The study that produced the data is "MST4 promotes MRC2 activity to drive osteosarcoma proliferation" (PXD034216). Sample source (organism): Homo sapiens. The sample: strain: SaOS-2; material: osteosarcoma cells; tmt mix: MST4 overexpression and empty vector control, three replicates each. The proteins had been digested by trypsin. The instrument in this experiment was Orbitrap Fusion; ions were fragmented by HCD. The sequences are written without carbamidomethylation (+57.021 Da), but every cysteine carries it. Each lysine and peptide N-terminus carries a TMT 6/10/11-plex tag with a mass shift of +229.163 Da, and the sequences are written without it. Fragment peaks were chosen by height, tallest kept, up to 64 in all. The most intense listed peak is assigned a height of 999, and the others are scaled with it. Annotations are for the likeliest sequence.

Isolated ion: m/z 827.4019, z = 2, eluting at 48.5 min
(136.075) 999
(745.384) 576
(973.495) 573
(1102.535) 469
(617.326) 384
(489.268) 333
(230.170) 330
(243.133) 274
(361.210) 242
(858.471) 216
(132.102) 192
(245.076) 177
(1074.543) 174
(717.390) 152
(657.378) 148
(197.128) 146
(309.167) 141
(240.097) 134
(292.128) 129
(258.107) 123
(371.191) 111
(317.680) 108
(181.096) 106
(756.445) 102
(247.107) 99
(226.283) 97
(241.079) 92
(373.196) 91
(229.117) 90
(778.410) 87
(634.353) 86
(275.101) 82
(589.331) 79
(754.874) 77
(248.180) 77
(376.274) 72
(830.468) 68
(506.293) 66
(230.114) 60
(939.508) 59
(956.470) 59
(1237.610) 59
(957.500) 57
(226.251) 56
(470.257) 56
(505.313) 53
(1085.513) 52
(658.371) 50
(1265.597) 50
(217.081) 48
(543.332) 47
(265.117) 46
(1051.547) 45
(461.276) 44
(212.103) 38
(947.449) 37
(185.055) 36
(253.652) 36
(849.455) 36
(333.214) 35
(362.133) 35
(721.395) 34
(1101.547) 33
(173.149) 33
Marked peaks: 132.10 = y1 +L | 361.21 = b1 +M | 489.27 = b2 +Q | 617.33 = b3 +Q | 745.38 = b4 +Q | 858.47 = b5 +L | 973.50 = b6 +D | 1102.54 = b7 +E | 1265.60 = b8 +Y | 243.13 = y2-H2O | 371.19 = y3-H2O | 956.47 = b6-NH3 | 1085.51 = b7-NH3 | 333.21 = a1 | 461.28 = a2 | 589.33 = a3 | 717.39 = a4 | 830.47 = a5 | 1074.54 = a7 | 1237.61 = a8 | 217.08 = internal DE-CO | 229.12 = internal LD | 230.11 = internal QE-CO | 240.10 = internal QE-H2O | 245.08 = internal DE | 258.11 = internal QE | 292.13 = internal YQ | 136.08 = imm. Y | 230.17 = intact tag
Top hit: MQQQLDEYQEL
Match confidence: confident
Formula: C68[13C]4H113N16[15N]O25S
Monoisotopic mass: 1652.7919 Da
Error: -1.6 ppm
Intensity explained: 72%
Backbone bonds with an ion: 9 of 10
Protein: Prelamin-A/C (LMNA, P02545)
Residues: 352-362
Observed mass: 1652.789 Da